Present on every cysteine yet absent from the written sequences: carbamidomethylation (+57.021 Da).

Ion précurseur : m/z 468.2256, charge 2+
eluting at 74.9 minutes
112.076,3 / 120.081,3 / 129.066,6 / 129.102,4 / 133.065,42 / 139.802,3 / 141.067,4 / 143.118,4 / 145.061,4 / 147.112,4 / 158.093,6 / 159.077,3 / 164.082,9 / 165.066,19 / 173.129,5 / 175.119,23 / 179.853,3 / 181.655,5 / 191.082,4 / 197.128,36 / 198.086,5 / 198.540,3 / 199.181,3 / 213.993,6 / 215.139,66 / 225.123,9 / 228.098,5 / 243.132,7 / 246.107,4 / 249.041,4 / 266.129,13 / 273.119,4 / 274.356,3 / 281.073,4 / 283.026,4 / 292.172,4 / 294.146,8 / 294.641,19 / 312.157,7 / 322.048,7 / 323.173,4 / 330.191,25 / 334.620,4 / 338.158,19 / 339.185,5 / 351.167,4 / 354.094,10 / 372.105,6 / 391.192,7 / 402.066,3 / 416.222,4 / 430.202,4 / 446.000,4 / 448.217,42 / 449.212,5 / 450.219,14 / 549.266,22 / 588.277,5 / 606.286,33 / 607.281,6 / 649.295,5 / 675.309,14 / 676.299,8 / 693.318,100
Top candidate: ELSGTGTDR (prob. 99%)
Elemental formula: C36H62N12O17 | Calculated monoisotopic mass: 934.4356 Da | Precursor error: +1.1 ppm | Cleavages seen: 6 of 8 | Source protein: DUF3073 domain-containing protein (Rv0810c, I6XWB9) | Position in protein: 32-40 | Observed mass: 934.437 Da | Order not fixed by the main ion series: E1-L2, T7-D8
Peak identities:
m/z 175.119: y1
m/z 391.192: y3
m/z 448.217: y4
m/z 549.266: y5
m/z 606.286: y6
m/z 693.318: y7
m/z 243.132: b2
m/z 158.093: y1-NH3
m/z 273.119: y2-NH3
m/z 430.202: y4-H2O
m/z 266.129: y5-H2O(2+)
m/z 588.277: y6-H2O
m/z 294.641: y6-H2O(2+)
m/z 675.309: y7-H2O
m/z 676.299: y7-NH3
m/z 338.158: y7-H2O(2+)
m/z 225.123: b2-H2O
m/z 312.157: b3-H2O
m/z 215.139: a2
m/z 141.067: int. GT-H2O
m/z 145.061: int. SG
m/z 159.077: int. GT

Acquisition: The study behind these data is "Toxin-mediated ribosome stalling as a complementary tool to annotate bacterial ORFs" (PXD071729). Taxon: Mycobacterium tuberculosis H37Rv. The proteins had been digested by trypsin. Acquisition was done on Orbitrap Eclipse.